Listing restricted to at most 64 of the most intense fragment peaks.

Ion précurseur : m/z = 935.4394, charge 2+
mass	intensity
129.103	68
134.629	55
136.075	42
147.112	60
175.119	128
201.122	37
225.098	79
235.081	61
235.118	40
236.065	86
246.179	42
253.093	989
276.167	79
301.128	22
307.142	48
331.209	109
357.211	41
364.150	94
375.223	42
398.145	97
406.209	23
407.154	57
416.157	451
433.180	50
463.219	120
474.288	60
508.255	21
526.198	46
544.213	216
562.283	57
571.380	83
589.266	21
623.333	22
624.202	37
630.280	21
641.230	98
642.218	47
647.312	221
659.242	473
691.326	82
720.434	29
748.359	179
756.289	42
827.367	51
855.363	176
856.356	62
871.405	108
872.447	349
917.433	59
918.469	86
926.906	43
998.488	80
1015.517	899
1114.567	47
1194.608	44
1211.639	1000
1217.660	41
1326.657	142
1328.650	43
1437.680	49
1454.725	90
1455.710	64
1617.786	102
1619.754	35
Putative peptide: DHYQDPVPGITPSSSNR (0.99)
Modifications: none | Formula: C79H120N24O29 | Theoretical neutral mass: 1868.8653 Da | Precursor error: -0.6 ppm | Matched intensity: 72% | Backbone bonds with an ion: 10 of 16 | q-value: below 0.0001 | Neutral mass: 1868.864 Da | Stretches of unproven order: D1-H2, G9-I10, P12-N16
Interpreted peaks: 175.119 [y1 +R], 647.312 [y6], 748.359 [y7 +T], 918.469 [y9 +GI], 1015.517 [y10 +P], 1211.639 [y12 +PV], 1326.657 [y13 +D], 1454.725 [y14 +Q], 1617.786 [y15 +Y], 253.093 [b2 +DH], 416.157 [b3 +Y], 544.213 [b4 +Q], 659.242 [b5 +D], 756.289 [b6 +P], 855.363 [b7 +V], 630.280 [y6-NH3], 998.488 [y10-NH3], 1194.608 [y12-NH3], 235.081 [b2-H2O], 398.145 [b3-H2O], 526.198 [b4-H2O], 641.230 [b5-H2O], 642.218 [b5-NH3], 225.098 [a2], 827.367 [a7], 301.128 [internal HY], 407.154 [internal YQD], 136.075 [immonium Y]

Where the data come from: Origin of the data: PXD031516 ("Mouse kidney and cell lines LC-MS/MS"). In terms of species, the sample is from Mus musculus. The sample: genotype: wild type. Digest: trypsin. The peptide ions were fragmented by HCD.